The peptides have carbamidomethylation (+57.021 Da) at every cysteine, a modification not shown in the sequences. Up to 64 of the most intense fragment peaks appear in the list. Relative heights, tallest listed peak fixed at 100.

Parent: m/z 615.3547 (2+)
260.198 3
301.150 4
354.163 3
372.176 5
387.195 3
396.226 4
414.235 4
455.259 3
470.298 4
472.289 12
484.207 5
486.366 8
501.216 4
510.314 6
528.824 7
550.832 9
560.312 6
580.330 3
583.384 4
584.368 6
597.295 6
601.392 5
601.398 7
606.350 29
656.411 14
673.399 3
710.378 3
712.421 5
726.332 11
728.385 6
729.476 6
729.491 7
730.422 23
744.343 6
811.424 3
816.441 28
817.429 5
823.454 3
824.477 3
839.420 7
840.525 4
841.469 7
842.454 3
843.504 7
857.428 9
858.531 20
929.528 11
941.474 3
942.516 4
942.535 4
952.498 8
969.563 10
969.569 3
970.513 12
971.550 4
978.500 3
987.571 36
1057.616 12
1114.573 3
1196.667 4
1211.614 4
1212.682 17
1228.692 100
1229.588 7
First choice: ELEEKDLLLK, confident
Modifications: none; Elemental formula: C55H96N12O19; Calculated mass: 1228.6915 Da; Protein's organism: Chryseobacterium nematophagum; Residues the ladder does not order: L9-K10
Explained peaks:
| m/z | ion |
|---|---|
| 260.198 | y2 |
| 354.163 | b3-H2O |
| 372.176 | b3 |
| 470.298 | int. KDLL |
| 486.366 | y4 |
| 501.216 | b4 |
| 550.832 | y9^2 |
| 583.384 | y5-H2O |
| 584.368 | y5-NH3 |
| 601.392 | y5 |
| 606.350 | p-H2O^2 |
| 726.332 | b6-H2O |
| 729.491 | y6 |
| 744.343 | b6 |
| 839.420 | b7-H2O |
| 840.525 | y7-H2O |
| 857.428 | b7 |
| 858.531 | y7 |
| 942.516 | a8 |
| 952.498 | b8-H2O |
| 969.563 | y8-H2O |
| 970.513 | b8 |
| 987.571 | y8 |

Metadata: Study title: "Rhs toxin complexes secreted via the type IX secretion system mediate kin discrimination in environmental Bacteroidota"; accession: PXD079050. organism=Chryseobacterium nematophagum. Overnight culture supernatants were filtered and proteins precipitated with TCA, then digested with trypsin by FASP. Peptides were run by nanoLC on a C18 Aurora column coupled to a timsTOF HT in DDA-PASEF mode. Conditions of this sample: material: culture supernatant (secreted proteins); time: overnight culture; extract: TCA precipitation. Proteolytic enzyme: trypsin. Data acquired on timsTOF HT.